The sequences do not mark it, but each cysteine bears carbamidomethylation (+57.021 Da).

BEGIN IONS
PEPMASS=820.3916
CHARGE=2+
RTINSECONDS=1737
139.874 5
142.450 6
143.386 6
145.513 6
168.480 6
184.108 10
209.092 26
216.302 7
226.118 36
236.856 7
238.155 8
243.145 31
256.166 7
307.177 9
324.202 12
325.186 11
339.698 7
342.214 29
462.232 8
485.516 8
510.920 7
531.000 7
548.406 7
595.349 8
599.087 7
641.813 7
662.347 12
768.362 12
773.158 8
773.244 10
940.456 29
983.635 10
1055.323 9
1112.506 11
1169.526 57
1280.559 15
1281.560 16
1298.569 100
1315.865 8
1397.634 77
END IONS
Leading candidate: NKVEGGDFMSITGER (99%)
Chemical formula: C68H110N20O25S
Precursor error: +0.9 ppm
Explained intensity: 67%
Backbone bonds with an ion: 7 of 14
Neutral mass: 1638.769 Da
Peak annotations:
1298.569	y12
1397.634	y13
1169.526	y11
226.118	b2-NH3
243.145	b2
342.214	b3
940.456	y8
1281.560	y12-H2O isotope
1280.559	y12-H2O
324.202	b3-H2O
662.347	y6
1112.506	y10
325.186	b3-NH3
462.232	y4

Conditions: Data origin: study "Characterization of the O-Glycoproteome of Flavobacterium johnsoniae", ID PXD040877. In terms of species, the sample is from Flavobacterium johnsoniae UW101. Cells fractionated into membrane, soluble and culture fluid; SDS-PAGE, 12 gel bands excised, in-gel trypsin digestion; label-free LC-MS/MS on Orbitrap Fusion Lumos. Sample details: strain: UW101; extract: SDS-PAGE gel bands, trypsin digest. Proteolysis: trypsin. Measurements were performed with Orbitrap Fusion Lumos as the instrument.